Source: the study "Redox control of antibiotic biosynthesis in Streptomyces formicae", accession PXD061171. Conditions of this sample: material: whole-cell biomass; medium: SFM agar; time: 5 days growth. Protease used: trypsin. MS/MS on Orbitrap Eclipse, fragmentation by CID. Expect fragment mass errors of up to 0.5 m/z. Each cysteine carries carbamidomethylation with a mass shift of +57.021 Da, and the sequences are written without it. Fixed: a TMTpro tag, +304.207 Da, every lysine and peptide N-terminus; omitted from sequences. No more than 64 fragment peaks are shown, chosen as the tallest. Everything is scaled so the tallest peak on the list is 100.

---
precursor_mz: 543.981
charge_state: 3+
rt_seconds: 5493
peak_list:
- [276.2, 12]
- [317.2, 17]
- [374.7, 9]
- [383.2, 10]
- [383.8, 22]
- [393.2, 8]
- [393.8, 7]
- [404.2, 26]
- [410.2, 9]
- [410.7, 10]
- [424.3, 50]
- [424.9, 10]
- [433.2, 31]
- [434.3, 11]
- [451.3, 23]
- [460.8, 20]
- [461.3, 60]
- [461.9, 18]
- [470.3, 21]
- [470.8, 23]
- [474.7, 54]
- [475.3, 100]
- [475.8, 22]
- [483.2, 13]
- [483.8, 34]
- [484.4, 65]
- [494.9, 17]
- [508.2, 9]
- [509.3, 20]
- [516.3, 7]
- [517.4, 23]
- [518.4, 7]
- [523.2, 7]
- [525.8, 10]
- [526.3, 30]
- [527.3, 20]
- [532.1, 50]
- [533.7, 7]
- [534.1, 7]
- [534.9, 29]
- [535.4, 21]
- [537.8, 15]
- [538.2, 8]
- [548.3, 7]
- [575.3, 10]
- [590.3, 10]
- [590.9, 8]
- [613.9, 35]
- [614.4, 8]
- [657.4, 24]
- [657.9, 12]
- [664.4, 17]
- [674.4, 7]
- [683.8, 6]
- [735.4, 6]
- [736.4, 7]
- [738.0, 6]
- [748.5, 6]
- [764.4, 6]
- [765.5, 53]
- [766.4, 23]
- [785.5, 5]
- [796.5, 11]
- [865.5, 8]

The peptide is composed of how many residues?
Number of residues: 12.

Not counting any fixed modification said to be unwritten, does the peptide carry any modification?
No, there is none to report.

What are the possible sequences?
VFNTVTFLSAAR
Confidence in the match: high, 99%
Not ruled out: none

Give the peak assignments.
  317.2 y(3)
  517.4 y(5)
  664.4 y(6)
  765.5 y(7)
  383.2 y(7)(2+)
  433.2 y(8)(2+)
  865.5 b(5)
  657.4 b(9)(2+)
  548.3 b(7)-18(2+)
  683.8 b(10)-18(2+)
  523.2 a(2)
  404.2 y(4) or b(1)
  613.9 y(11)(2+) or b(8)(2+)
  538.2 prec-18(3+)
  518.4 y(5) isotope

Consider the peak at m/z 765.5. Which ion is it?
Peak m/z 765.5 -> y(7): the last 7 residues (TFLSAAR), charge 1+.

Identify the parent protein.
Methyltransferase type 11 domain-containing protein (KY5_3433c, A0A291Q9R9), residues 150 to 161.

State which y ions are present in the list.
y3, y5, y6, y7 and y8.

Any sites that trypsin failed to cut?
None were missed.